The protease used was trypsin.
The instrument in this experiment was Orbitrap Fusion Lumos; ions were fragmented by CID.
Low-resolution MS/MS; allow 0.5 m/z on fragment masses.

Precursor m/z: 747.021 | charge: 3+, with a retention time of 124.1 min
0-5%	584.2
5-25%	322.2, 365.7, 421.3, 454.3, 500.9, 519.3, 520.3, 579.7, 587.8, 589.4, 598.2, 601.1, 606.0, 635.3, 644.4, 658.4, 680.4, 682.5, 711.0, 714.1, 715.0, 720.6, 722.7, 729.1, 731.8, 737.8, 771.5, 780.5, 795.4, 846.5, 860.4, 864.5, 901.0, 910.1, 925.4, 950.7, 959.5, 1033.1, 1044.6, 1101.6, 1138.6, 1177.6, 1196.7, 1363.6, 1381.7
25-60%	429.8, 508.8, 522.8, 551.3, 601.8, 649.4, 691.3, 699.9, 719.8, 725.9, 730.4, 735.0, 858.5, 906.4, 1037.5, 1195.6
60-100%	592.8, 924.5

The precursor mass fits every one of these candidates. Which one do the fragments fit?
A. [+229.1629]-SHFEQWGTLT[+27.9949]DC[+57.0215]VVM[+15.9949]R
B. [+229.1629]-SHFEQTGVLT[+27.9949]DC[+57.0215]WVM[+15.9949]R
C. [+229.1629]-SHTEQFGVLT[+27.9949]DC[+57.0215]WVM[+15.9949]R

[+229.1629]-SHFEQWGTLT[+27.9949]DC[+57.0215]VVM[+15.9949]R, labeled A. Matched b and y fragment ions: 31 for A, 14 for B and 8 for C.

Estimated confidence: 90%
Fragment annotation:
m/z 322.2: y2
m/z 365.7: b4++
m/z 421.3: y3
m/z 429.8: b5++
m/z 454.3: b2
m/z 519.3: y8++
m/z 520.3: y4
m/z 522.8: b6++
m/z 551.3: b7++
m/z 589.4: y10-H2O++
m/z 592.8: b8-H2O++
m/z 598.2: y10++
m/z 601.8: b8++
m/z 649.4: b9-H2O++
m/z 658.4: b9++
m/z 680.4: y5
m/z 682.5: y11-H2O++
m/z 691.3: y11++
m/z 714.1: b10-H2O++
m/z 730.4: b4
m/z 771.5: b11-H2O++
m/z 780.5: b11++
m/z 795.4: y6
m/z 858.5: b5
m/z 860.4: b12++
m/z 901.0: b13-H2O++
m/z 906.4: y7-H2O
m/z 910.1: b13++
m/z 924.5: y7
m/z 925.4: y7 isotope
m/z 950.7: b14-H2O++
m/z 959.5: b14++
m/z 1033.1: b15++
m/z 1037.5: y8
m/z 1044.6: b6
m/z 1101.6: b7
m/z 1138.6: y9
m/z 1177.6: y10-H2O
m/z 1195.6: y10
m/z 1196.7: y10 isotope
m/z 1363.6: y11-H2O
m/z 1381.7: y11